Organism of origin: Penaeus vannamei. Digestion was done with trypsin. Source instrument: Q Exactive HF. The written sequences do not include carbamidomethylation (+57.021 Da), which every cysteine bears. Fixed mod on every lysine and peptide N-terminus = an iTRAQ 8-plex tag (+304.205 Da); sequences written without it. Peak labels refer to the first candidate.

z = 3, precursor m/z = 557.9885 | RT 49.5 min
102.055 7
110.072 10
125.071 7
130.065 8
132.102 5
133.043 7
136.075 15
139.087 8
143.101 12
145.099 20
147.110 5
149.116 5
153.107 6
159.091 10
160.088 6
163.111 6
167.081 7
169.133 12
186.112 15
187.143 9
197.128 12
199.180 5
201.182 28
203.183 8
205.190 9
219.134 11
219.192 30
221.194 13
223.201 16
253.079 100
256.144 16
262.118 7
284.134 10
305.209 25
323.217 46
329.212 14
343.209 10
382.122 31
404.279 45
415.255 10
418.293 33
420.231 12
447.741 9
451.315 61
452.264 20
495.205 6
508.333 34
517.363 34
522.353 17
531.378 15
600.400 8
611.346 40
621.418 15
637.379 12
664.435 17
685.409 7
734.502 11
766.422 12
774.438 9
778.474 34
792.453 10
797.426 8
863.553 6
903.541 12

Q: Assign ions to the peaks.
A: y1 (451.315), y2 (611.346), y3 (797.426), y4^2 (447.741), b1 (404.279), b2 (517.363), b3 (664.435), b4 (778.474), Imm-C(cam) (133.043), Imm-W (159.091), cleaved tag (305.209)

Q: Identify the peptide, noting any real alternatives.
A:
- VLFNPWCK 0.99